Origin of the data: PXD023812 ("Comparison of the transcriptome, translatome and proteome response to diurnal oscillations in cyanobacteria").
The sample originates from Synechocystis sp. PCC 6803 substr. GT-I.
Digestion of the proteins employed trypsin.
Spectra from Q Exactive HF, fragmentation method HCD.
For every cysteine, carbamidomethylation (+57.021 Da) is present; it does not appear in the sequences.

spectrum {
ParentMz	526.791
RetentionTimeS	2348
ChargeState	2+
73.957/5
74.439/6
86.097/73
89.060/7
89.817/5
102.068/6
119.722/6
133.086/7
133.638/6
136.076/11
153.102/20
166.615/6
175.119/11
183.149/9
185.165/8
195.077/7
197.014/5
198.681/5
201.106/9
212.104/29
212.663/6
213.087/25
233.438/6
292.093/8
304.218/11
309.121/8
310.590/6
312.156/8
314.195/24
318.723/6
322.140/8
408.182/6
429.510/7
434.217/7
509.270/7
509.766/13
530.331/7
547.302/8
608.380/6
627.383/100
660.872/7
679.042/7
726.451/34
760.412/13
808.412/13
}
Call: NPDVPELIR
Match confidence: very high
Not ruled out: none in contention
Modifications: none; Chemical formula: C46H77N13O15; Bonds covered: 5 of 8; Source protein: Argininosuccinate lyase (argH, P73257); Residues: 286-294; Neutral mass: 1051.567 Da; Order not shown by the fragments: N1-P2, E6-I8
Fragment annotation:
imm L/I	86.10
y1	175.12
b2-NH3	195.08
b2	212.10
internal PD	213.09
b3-H2O	309.12
internal PDV	312.16
y5^2+	314.20
y4	530.33
y5	627.38
y6	726.45